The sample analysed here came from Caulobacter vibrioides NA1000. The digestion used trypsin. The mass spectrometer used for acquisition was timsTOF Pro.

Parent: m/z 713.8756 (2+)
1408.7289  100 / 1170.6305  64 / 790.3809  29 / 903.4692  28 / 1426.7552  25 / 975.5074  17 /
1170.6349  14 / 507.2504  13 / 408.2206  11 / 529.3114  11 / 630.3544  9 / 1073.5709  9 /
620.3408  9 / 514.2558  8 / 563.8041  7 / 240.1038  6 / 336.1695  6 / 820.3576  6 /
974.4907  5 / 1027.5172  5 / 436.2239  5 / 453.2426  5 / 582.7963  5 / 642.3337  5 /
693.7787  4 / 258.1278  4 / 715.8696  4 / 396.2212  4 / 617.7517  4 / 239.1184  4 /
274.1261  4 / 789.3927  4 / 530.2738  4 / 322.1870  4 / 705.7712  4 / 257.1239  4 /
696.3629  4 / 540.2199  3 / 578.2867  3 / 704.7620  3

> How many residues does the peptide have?
13 residues in total.

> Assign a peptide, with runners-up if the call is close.
QQPVALC[Carbamidomethyl]TPGVTR (confidence 99%)

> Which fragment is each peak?
529.3114 (y5), 630.3544 (y6), 790.3809 (y7), 903.4692 (y8), 974.4907 (y9), 1073.5709 (y10), 1170.6305 (y11), 257.1239 (b2), 453.2426 (b4), 336.1695 (b3-H2O), 436.2239 (b4-NH3), 507.2504 (b5-NH3), 620.3408 (b6-NH3), 396.2212 (internal QPVA)